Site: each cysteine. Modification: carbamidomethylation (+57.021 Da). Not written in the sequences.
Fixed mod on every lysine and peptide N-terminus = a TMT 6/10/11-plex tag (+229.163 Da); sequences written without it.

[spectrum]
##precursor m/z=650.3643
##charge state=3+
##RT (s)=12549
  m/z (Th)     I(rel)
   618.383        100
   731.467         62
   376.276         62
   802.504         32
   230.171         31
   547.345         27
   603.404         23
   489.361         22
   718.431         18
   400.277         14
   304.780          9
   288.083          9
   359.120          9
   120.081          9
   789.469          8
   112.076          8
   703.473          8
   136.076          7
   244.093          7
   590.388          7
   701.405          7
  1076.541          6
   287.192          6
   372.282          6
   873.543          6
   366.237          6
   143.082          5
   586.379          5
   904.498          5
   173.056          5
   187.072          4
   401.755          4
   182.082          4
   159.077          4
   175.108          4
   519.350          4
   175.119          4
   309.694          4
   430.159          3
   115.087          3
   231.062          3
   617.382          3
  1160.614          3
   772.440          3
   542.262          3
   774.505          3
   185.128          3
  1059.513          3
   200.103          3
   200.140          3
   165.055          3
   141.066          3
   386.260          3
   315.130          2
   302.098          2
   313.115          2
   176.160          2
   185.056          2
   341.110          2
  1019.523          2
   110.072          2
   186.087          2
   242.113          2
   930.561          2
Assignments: 115.087 (int. AA-CO), 120.081 (imm F), 143.082 (int. AA), 159.077 (int. N[+0.9840]A-CO), 173.056 (int. GD), 185.128 (int. AL), 187.072 (int. N[+0.9840]A), 200.103 (int. AAG), 230.171 (tag ion), 231.062 (int. DN[+0.9840]), 244.093 (int. AGD), 287.192 (b1), 288.083 (int. GDN[+0.9840]), 302.098 (int. DN[+0.9840]A), 315.130 (int. AAGD), 359.120 (int. AGDN[+0.9840]), 372.282 (a2), 376.276 (y1), 400.277 (b2), 489.361 (y2), 519.350 (a3), 547.345 (b3), 586.379 (y3-NH3), 590.388 (a4), 603.404 (y3), 618.383 (b4), 701.405 (y4-NH3), 703.473 (a5), 718.431 (y4), 731.467 (b5), 772.440 (y5-NH3), 774.505 (a6), 789.469 (y5), 802.504 (b6), 873.543 (b7), 904.498 (y6), 930.561 (b8), 1019.523 (y7), 1059.513 (y8-NH3), 1076.541 (y8), 1160.614 (b10)
Best match: GIFALAAGDN[+0.9840]ADNLK
ID confidence: 0.99
Not ruled out: none
Chemical formula: C81[13C]8H143N19[15N]2O27
Monoisotopic mass: 1948.0671 Da
Backbone bonds with an ion: 14 of 14
Precursor neutral mass: 1948.071 Da
Stretches of unproven order: none

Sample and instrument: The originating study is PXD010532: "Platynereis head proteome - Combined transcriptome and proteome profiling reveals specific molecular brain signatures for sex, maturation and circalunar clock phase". Source organism: Platynereis dumerilii. Conditions of this sample: material: head; time: immature; mixed in run: new moon and free-running full moon, immature heads. Proteolytic enzyme: trypsin. Precursors were fragmented using HCD; instrument: Q Exactive.